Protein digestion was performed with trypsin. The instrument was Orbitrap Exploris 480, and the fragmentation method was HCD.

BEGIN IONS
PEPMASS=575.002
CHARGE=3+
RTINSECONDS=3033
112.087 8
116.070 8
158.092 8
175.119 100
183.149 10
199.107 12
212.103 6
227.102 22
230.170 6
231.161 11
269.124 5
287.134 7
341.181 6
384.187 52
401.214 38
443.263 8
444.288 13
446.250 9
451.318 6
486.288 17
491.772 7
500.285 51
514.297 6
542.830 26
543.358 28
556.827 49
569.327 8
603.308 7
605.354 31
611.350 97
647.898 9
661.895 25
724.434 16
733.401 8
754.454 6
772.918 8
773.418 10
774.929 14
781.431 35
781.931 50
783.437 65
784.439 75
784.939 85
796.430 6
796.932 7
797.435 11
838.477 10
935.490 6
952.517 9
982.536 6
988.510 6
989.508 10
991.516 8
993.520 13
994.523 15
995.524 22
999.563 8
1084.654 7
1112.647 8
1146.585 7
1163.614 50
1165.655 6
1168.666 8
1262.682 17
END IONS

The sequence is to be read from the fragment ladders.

For the precursor at m/z 575.002 in charge state 3+, the neutral mass is 1721.984 Da.

The y ladder begins at 19.018 (water plus a proton) and is read from the C-terminus:
y1 175.119: +156.101 = R
y3 401.214: +226.095 = a gap that fits E + P (order open)
y4 514.297: +113.083 = L/I
y5 611.350: +97.053 = P
y6 724.434: +113.084 = L/I
y7 838.477: +114.043 = N
y8 952.517: +114.040 = N
y10 1163.614: +211.097 = a gap that fits N + P (order open)
y11 1262.682: +99.068 = V
Last y ion to MH+: 460.31 = R with the terminal +304.21

b ladder, read from the N-terminal end, beginning with a proton (1.007):
b(n) 999.563: +998.556 = a gap, left open
b(n) 1112.647: +113.084 = L/I

So far the sequence reads (+304.21)-RV(211.097 Da)NNLPL(226.095 Da)R, with masses in place of the unread parts. L = Leu or Ile.

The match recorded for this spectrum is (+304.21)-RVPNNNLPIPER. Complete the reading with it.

Gap 211.097 -> PN (211.096)
Gap 226.095 -> PE (226.095)
The peptide's calculated mass is 1721.986 Da.

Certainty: 99%
Annotated peaks:
175.119 → y1
401.214 → y3
514.297 → y4
611.350 → y5
724.434 → y6
838.477 → y7
952.517 → y8
1163.614 → y10
1262.682 → y11
231.161 → b1++
443.263 → b5++
999.563 → b6
500.285 → b6++
1112.647 → b7
556.827 → b7++
605.354 → b8++
661.895 → b9++
158.092 → y1-NH3
287.134 → y2-NH3
384.187 → y3-NH3
935.490 → y8-NH3
1146.585 → y10-NH3
543.358 → b2-NH3
754.454 → b4-NH3
982.536 → b6-NH3
491.772 → b6-NH3++
1084.654 → a7
569.327 → prec-NH3+++
199.107 → internal-PE-CO
212.103 → internal-PN
227.102 → internal-PE
112.087 → immonium R-NH3